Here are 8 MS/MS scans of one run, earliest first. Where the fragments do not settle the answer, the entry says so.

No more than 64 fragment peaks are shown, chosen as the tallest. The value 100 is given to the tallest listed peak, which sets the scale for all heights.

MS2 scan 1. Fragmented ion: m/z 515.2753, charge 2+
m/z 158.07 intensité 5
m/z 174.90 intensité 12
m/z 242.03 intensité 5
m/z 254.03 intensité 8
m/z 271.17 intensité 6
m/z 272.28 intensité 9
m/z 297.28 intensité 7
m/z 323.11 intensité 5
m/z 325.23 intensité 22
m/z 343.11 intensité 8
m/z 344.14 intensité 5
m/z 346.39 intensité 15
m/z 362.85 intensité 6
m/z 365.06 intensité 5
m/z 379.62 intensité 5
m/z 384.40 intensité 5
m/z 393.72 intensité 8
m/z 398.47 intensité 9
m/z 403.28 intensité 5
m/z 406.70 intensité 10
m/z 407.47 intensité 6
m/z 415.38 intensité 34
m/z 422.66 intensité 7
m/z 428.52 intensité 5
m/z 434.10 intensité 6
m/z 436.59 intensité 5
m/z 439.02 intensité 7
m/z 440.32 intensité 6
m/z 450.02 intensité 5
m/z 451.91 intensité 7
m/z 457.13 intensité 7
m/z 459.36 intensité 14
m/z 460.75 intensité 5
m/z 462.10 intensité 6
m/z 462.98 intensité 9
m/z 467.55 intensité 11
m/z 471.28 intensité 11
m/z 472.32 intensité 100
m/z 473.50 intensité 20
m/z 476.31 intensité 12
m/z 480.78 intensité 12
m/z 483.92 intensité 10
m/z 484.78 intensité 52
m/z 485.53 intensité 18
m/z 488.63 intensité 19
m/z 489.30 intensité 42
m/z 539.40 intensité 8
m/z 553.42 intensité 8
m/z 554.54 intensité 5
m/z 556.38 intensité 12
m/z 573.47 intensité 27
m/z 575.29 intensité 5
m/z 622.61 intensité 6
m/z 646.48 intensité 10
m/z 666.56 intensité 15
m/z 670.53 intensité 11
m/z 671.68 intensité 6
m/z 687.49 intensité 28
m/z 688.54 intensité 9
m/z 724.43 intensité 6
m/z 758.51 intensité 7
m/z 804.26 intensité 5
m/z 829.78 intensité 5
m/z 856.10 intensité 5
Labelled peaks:
346.39 y2
459.36 y3
573.47 y4
687.49 y5
758.51 y6
415.38 y7²⁺
272.28 b3
343.11 b4
556.38 y4-NH3
670.53 y5-NH3
254.03 b3-H2O
325.23 b4-H2O
440.32 b5-NH3
553.42 b6-H2O
666.56 b7-H2O
671.68 y5-NH3 iso1
688.54 y5 iso1
Putative IDs:
* EAAANNLK[Carbamyl]R [90%]
Theoretical neutral mass: 1028.5363 Da

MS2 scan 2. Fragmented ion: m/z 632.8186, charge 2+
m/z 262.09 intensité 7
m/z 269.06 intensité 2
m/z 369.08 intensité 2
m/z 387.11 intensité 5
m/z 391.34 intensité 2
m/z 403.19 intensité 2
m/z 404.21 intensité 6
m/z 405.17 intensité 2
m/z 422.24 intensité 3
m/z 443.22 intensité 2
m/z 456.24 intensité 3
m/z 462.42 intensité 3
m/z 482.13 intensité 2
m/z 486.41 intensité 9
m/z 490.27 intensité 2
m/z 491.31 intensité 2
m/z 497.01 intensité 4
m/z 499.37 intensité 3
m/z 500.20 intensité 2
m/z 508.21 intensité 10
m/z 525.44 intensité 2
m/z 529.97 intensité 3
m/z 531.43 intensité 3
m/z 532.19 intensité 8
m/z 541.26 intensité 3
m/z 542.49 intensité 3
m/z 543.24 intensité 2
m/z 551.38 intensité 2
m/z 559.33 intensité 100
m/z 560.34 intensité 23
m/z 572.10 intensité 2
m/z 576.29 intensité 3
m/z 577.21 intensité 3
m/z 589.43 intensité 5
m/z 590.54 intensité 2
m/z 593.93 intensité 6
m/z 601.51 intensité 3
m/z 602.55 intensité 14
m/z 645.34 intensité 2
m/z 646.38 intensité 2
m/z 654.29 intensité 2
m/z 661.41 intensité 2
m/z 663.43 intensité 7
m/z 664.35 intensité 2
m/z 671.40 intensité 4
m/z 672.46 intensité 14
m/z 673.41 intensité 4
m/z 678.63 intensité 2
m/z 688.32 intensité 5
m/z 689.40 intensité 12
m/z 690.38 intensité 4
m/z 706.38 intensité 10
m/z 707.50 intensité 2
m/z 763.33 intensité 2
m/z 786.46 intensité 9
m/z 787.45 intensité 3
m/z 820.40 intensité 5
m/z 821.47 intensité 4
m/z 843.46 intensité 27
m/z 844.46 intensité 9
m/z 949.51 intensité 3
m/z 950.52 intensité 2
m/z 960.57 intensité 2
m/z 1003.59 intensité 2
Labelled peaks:
262.09 y2
559.33 y5
672.46 y6
786.46 y7
843.46 y8
508.21 y9²⁺
551.38 y10²⁺
422.24 b3
706.38 b6
541.26 y5-H2O
404.21 b3-H2O
576.29 b5-NH3
688.32 b6-H2O
689.40 b6-NH3
560.34 y5 iso1
673.41 y6 iso1
690.38 b6-NH3 iso1
707.50 b6 iso1
787.45 y7 iso1
844.46 y8 iso1
Putative IDs:
* YSK[Carbamyl]GNIPAESR [85%]
* other [15%]
Theoretical neutral mass: 1263.6208 Da

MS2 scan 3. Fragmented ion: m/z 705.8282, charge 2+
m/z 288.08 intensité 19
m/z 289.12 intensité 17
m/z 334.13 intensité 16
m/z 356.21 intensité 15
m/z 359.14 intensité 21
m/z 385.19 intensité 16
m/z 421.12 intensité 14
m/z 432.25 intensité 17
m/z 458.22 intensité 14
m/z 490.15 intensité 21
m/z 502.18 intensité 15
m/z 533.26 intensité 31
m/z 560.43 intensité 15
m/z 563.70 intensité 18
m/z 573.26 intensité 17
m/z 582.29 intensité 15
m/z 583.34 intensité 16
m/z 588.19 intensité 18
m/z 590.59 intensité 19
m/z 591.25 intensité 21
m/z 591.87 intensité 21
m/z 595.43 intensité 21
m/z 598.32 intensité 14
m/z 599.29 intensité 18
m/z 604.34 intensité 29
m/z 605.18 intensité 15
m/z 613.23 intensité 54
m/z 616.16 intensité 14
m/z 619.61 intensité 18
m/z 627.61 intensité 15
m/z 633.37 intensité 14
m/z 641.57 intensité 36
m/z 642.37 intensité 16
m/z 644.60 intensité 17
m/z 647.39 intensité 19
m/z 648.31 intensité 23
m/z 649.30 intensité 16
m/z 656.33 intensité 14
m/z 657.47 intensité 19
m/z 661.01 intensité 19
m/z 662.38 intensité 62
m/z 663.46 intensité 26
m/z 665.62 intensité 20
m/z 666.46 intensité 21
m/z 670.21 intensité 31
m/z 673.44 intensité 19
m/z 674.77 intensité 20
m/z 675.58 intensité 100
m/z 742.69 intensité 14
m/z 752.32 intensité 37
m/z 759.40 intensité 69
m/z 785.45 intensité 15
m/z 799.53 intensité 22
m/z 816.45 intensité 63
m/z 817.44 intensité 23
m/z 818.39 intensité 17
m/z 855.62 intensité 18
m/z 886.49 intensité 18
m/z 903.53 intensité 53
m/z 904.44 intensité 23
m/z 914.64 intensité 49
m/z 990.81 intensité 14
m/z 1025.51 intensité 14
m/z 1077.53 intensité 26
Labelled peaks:
432.25 y4
533.26 y5
662.38 y6
759.40 y7
816.45 y8
903.53 y9
1077.53 y11
613.23 y12²⁺
648.31 y13²⁺
334.13 b3
421.12 b4
886.49 y9-NH3
490.15 b5-H2O
663.46 y6 iso1
817.44 y8 iso1
904.44 y9 iso1
Putative IDs:
* DAFSSSGPETGK[Carbamyl]GK [70%]
* DAFSSSGPETGKGK[Carbamyl] [20%]
* other [10%]
The fragments leave the site open.

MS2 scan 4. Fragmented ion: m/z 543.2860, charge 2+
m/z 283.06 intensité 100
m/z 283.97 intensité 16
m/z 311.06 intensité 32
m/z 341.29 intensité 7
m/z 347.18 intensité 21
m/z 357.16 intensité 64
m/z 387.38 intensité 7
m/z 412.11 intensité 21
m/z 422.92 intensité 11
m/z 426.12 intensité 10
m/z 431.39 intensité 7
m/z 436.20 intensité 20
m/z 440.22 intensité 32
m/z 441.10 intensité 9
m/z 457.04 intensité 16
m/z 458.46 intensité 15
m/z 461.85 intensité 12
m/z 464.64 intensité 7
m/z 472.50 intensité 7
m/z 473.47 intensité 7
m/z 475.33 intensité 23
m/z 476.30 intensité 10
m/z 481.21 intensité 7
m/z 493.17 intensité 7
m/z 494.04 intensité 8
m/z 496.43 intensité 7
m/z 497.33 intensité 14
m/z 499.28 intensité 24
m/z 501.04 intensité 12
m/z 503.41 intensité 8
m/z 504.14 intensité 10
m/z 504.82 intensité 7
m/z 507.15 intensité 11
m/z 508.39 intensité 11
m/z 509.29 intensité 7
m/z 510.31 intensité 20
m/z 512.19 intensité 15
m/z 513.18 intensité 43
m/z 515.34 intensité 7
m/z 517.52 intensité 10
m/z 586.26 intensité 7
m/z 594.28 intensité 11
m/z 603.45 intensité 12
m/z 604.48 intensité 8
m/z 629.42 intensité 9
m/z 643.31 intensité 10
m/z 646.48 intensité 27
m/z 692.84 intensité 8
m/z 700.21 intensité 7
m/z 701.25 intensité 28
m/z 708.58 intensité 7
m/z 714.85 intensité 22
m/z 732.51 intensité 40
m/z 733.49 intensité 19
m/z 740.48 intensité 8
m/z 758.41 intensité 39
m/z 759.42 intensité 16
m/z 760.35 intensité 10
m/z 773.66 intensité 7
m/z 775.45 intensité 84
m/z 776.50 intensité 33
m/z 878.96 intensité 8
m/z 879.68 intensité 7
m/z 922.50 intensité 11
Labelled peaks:
347.18 y3
475.33 y4
646.48 y5
775.45 y6
922.50 y7
311.06 b2
440.22 b3
629.42 y5-NH3
758.41 y6-NH3
594.28 b4-NH3
283.06 a2
441.10 b3 iso1
476.30 y4 iso1
759.42 y6-NH3 iso1
776.50 y6 iso1
Putative IDs:
* YFEK[Carbamyl]QSLK [90%]
Theoretical neutral mass: 1084.5553 Da

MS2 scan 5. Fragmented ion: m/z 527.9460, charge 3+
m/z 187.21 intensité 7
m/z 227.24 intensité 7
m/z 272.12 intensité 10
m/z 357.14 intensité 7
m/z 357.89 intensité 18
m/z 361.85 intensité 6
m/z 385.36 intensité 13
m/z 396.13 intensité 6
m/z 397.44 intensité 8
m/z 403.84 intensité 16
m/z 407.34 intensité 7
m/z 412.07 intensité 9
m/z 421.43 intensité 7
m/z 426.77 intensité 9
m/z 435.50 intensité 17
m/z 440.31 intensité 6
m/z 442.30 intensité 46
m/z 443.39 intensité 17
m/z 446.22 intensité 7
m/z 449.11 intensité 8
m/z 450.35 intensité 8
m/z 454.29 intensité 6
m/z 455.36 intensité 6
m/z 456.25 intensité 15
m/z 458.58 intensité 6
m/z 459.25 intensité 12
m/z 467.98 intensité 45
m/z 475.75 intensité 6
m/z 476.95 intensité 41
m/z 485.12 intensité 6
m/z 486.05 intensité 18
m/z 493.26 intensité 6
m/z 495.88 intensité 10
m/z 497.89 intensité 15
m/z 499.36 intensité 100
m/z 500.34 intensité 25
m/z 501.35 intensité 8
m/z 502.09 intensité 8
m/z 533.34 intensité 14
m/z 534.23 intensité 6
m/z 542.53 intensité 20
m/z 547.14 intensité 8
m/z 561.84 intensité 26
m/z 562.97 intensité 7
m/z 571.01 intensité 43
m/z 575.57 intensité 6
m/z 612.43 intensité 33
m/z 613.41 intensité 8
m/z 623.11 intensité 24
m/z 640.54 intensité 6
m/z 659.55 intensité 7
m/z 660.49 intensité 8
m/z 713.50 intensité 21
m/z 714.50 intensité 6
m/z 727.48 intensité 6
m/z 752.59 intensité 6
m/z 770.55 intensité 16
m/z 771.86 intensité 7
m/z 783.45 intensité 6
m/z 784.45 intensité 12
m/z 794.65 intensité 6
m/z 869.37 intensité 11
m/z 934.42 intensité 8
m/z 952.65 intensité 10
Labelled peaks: none
Putative IDs: no peptide assigned

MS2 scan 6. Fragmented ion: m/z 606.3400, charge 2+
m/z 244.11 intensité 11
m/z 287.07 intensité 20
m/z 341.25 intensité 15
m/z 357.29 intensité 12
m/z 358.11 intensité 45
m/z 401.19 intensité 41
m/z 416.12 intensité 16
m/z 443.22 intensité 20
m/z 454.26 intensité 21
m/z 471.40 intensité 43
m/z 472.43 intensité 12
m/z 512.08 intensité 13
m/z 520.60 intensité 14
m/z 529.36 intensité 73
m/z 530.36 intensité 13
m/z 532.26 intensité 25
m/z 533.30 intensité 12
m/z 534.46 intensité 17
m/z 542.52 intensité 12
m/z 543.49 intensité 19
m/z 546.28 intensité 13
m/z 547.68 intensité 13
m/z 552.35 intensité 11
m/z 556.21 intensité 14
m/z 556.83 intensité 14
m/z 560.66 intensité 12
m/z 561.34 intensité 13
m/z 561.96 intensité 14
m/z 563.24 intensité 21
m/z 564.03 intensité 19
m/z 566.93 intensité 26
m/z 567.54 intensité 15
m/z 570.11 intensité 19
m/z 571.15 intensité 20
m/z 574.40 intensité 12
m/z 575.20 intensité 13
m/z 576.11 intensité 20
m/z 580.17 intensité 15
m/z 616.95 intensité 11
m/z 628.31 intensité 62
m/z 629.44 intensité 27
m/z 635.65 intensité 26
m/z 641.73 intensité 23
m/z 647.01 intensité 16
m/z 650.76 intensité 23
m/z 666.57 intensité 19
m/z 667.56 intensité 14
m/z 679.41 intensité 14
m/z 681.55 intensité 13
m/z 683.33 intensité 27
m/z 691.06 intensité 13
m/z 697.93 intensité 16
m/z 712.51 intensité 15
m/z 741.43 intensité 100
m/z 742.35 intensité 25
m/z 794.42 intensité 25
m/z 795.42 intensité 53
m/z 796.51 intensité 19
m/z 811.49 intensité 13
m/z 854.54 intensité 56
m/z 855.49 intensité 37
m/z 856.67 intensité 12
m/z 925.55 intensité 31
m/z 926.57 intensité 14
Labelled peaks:
401.19 y3
529.36 y4
628.31 y5
741.43 y6
854.54 y7
925.55 y8
287.07 b2
358.11 b3
471.40 b4
683.33 b6
811.49 b7
454.26 b4-NH3
794.42 b7-NH3
443.22 a4
472.43 b4 iso1
530.36 y4 iso1
629.44 y5 iso1
742.35 y6 iso1
855.49 y7 iso1
926.57 y8 iso1
Putative IDs:
* DK[Carbamyl]AIIVQPER [85%]
* other [15%]
Theoretical neutral mass: 1210.6670 Da

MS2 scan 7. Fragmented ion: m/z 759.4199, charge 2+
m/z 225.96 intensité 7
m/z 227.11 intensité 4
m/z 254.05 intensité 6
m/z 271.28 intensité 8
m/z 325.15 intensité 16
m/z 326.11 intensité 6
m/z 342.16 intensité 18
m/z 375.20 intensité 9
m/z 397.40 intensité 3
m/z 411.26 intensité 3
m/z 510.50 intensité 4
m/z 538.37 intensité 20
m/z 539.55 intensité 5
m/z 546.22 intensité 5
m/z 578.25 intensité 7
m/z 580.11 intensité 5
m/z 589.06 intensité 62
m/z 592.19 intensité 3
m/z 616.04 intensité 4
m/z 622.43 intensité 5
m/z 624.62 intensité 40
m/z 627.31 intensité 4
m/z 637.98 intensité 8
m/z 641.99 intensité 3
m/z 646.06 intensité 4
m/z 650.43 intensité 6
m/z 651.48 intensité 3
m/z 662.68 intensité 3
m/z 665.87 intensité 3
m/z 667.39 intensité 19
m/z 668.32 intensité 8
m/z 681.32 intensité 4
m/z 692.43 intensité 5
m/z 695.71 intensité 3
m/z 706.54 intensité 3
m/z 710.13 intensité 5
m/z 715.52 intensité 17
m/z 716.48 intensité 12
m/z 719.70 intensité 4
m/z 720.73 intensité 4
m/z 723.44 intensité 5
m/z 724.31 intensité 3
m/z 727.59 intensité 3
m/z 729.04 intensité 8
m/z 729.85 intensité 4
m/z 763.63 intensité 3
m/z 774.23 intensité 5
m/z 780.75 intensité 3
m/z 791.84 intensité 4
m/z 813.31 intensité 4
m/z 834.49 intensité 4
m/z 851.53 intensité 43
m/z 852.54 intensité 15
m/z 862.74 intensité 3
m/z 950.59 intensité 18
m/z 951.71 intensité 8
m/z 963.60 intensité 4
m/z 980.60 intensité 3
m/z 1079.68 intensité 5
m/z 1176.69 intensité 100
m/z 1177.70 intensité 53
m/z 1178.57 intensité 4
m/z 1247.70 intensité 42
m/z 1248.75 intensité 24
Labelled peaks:
375.20 y3
538.37 y4
851.53 y7
950.59 y8
1079.68 y9
1176.69 y10
589.06 y10²⁺
1247.70 y11
624.62 y11²⁺
271.28 b2
342.16 b3
980.60 b9
325.15 b3-NH3
963.60 b9-NH3
411.26 a4
667.39 y5 or b6
539.55 y4 iso1
852.54 y7 iso1
951.71 y8 iso1
1177.70 y10 iso1
1248.75 y11 iso1
Putative IDs:
* K[Carbamyl]VAPEVIAEYTVR [50%]
* [Carbamyl]-KVAPEVIAEYTVR [40%]
* other [10%]
The fragments leave the site open.

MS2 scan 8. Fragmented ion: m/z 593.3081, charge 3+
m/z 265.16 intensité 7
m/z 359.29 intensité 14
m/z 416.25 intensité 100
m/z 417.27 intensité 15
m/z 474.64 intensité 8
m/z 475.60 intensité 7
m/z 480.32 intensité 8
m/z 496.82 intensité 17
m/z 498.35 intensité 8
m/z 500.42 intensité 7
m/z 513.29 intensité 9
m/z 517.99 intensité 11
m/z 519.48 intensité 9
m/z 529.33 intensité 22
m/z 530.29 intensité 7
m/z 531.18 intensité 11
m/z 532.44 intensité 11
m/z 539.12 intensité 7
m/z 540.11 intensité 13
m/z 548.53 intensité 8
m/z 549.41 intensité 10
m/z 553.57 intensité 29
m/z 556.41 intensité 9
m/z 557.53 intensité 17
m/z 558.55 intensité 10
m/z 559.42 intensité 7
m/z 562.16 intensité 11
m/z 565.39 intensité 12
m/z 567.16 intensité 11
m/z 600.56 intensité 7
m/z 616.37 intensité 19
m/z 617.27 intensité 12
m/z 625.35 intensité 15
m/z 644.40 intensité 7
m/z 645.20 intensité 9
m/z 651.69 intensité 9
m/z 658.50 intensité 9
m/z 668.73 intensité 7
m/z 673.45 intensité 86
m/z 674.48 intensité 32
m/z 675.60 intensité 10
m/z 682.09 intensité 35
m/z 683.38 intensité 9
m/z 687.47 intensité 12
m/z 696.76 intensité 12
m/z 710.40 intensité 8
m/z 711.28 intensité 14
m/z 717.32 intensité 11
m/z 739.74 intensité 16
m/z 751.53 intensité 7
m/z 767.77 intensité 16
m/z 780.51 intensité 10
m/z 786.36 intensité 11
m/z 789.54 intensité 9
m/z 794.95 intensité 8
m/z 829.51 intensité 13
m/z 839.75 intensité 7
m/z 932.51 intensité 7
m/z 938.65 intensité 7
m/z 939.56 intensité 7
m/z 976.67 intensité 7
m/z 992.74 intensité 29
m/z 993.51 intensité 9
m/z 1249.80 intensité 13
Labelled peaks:
359.29 y3
416.25 y4
529.33 y5
265.16 y5²⁺
673.45 y7
786.36 y8
696.76 y13²⁺
789.54 y15²⁺
658.50 b7
829.51 b8
496.82 b9²⁺
553.57 b10²⁺
1249.80 b12
625.35 b12²⁺
682.09 b13²⁺
710.40 b14²⁺
932.51 y9-NH3
616.37 b12-H2O²⁺
417.27 y4 iso1
530.29 y5 iso1
674.48 y7 iso1
Putative IDs:
* AEGEAEAK[Carbamyl]YLSGLGIAR [70%]
* [Carbamyl]-AEGEAEAKYLSGLGIAR [15%]
* other [15%]
The fragments leave the site open.

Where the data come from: Species in the dataset: Triticum aestivum and [Pennisetum] glaucum subsp. monodii. Sample details: extract: total protein, SDS-PAGE pre-fractionated, in-gel tryptic digest. For digestion, trypsin was used. The instrument in this experiment was LTQ Orbitrap Elite; ions were fragmented by CID. Fragment masses are of low resolution, good to about 0.5 m/z.